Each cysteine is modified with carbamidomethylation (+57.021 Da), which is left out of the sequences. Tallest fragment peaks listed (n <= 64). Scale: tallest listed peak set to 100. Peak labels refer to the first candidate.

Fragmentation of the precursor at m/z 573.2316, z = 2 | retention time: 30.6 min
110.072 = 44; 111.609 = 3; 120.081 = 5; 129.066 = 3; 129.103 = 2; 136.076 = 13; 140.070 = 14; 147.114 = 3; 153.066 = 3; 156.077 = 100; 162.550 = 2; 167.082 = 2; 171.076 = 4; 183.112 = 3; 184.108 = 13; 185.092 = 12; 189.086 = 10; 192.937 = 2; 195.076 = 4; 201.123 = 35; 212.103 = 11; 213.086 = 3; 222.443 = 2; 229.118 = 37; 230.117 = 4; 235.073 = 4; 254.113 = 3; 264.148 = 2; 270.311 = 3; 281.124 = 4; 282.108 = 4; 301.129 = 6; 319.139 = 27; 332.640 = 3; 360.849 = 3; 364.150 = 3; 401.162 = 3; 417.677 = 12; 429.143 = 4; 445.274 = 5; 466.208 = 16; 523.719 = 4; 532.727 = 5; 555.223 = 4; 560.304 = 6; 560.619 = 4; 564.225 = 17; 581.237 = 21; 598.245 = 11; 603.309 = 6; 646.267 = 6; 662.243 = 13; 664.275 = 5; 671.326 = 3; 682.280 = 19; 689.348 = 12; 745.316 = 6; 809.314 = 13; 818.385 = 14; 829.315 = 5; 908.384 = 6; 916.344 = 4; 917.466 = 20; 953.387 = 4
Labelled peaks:
156.077	y1 +H
319.139	y2 +Y
466.208	y3 +F
581.237	y4 +D
682.280	y5 +T
829.315	y6 +M(ox)
916.344	y7 +S
230.117	b2 +QT
301.129	y2-18
664.275	y5-18
332.640	y5-18^2
212.103	b2-18
213.086	b2-17
662.243	b6-18
809.314	b7-18
564.225	precursor-18^2
171.076	internal-TS-18
189.086	internal-TS
235.073	internal-SM(ox)
364.150	internal-TDF
110.072	imm H
120.081	imm F
136.076	imm Y
Best match: QTSM(ox)TDFYH (secure, 99%)
Modifications: oxidation on M4 | Elemental formula: C49H68N12O18S | Backbone bonds with an ion: 7 of 8 | From protein: Cyclin-dependent kinase inhibitor 1 (CDKN1A, P38936) | Location: 144-152 | Taxon: Homo sapiens | Precursor neutral mass: 1144.449 Da

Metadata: Sample organism: Homo sapiens. For these spectra the fragmentation method was HCD.